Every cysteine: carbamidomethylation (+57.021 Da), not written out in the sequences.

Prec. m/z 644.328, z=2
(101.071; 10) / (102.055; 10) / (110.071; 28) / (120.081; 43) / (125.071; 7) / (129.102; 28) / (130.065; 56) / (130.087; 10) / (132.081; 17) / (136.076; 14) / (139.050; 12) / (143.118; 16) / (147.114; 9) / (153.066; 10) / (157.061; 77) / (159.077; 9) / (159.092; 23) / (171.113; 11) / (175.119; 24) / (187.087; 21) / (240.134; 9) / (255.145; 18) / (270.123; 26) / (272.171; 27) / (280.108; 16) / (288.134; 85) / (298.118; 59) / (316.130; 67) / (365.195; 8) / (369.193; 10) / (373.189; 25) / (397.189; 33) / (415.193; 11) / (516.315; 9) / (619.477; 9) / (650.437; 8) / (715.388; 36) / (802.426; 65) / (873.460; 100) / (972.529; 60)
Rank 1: EWVASAPFQPR
P(correct): 99%
Mods: none | Share of listed intensity explained: 66% | Cleavages seen: 6 of 10 | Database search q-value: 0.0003 | Protein match: Phosphoenolpyruvate synthase (ppsA, Q0KA33) | Location: 94-104 | Species: Cupriavidus necator
Peak labels: y1+ +R = 175.119; y2+ +P = 272.171; y6+ = 715.388; y7+ +S = 802.426; y8+ +A = 873.460; y9+ +V = 972.529; b2+ +EW = 316.130; b3+ +V = 415.193; y2-NH3+ = 255.145; b2-H2O+ = 298.118; b3-H2O+ = 397.189; a1+ = 102.055; a2+ = 288.134; int. VA-CO = 143.118; int. AS = 159.077; int. VA = 171.113; int. PFQ = 373.189; imm. Q = 101.071; imm. F = 120.081; imm. W = 159.092

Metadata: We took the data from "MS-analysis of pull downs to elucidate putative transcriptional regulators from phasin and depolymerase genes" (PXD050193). The specimen is from Cupriavidus necator H16. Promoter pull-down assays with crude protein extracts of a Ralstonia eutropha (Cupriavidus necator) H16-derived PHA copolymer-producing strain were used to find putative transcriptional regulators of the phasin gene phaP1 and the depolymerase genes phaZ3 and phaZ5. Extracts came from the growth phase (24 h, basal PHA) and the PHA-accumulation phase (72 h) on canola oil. Experimental condition: strain: Re2058/pCB113 (derived from H16); material: promoter pull-down eluate from crude protein extract; medium: mineral salts medium with canola oil and urea; treatment: promoter DNA pull-down. Enzyme: trypsin. The experiment used Q Exactive HF as its mass spectrometer. Processing: isotope clusters collapsed and converted to charge 1; other peaks left as measured.